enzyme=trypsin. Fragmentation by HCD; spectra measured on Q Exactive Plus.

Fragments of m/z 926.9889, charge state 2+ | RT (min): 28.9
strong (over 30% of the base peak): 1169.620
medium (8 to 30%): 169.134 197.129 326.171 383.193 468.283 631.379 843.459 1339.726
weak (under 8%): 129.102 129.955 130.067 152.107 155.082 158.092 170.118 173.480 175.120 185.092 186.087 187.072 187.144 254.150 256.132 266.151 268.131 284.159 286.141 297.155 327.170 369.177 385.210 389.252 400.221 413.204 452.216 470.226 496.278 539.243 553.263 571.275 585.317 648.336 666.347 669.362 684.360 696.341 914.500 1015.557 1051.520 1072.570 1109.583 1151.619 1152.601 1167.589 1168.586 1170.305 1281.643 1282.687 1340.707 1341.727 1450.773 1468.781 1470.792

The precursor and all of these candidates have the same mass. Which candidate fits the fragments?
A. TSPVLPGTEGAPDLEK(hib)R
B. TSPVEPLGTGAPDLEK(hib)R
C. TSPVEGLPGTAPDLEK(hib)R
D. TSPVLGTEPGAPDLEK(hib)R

C, TSPVEGLPGTAPDLEK(hib)R. The matched b and y ions number 8 for A, 10 for B, 15 for C and 8 for D.

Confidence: fairly high
Ions assigned: 155.08 internal PG; 158.09 y1-NH3; 169.13 internal PV-CO; 175.12 y1; 185.09 internal SP; 187.07 internal EG; 197.13 internal PV; 256.13 internal PGT; 266.15 internal SPV-H2O; 268.13 b3-H2O; 284.16 internal SPV; 286.14 b3; 326.17 internal PVE; 327.17 internal PGTA; 383.19 internal PVEG; 385.21 b4; 389.25 y2; 413.20 internal SPVE; 496.28 internal PVEGL; 553.26 b6-H2O; 571.28 b6; 585.32 y10^2; 631.38 y4; 666.35 b7-H2O; 684.36 b7; 843.46 y6; 914.50 y7; 1015.56 y8; 1072.57 y9; 1151.62 y10-H2O; 1152.60 y10-NH3; 1169.62 y10; 1339.73 y12; 1450.77 y13-H2O; 1468.78 y13